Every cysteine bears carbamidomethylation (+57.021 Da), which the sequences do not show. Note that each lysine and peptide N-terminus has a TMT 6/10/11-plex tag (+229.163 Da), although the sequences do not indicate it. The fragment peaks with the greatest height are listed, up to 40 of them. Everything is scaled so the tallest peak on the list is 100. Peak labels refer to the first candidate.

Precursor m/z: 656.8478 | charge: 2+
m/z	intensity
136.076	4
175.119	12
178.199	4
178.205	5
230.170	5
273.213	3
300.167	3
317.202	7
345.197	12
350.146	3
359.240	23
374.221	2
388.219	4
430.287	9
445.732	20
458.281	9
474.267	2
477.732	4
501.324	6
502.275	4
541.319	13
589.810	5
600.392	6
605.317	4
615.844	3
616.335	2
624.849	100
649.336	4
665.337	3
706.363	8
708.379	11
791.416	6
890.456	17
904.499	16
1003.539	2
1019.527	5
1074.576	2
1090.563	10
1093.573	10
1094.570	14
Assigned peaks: y(1) at 175.119, y(3) at 359.240, y(4) at 474.267, y(6) at 708.379, b(1) at 345.197, b(2) at 458.281, b(3) at 605.317, b(6)++ at 477.732, y(7)-CH4SO at 791.416, y(8)-CH4SO at 904.499, b(3)-CH4SO at 541.319, b(6)-CH4SO at 890.456, b(7)-CH4SO at 1003.539, b(8)-CH4SO at 1074.576, a(1) at 317.202, a(2) at 430.287, p-CH4SO++ at 624.849, int(PHD) at 350.146, tag ion at 230.170
Proposed sequence: DLM[Oxidation]PHDLAR
ID confidence: firm, 99%
Formula: C53[13C]4H94N15[15N]O17S
Calculated mass: 1311.6808 Da
Error: +0.2 ppm
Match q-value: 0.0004
Taxon: Mus musculus
Order taken from the database: P4-H5, L7-A8

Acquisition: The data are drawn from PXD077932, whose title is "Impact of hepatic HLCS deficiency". The sample was sourced from Mus musculus. Sample details: run type: fraction series; material: liver; genotype: Hlcs floxed; time: 24 h fasted; tmt mix: eGFP-injected control and iCre-injected Hlcs liver knockout; fraction: 21. Protease: trypsin. MS/MS on Orbitrap Fusion Lumos, fragmentation by HCD.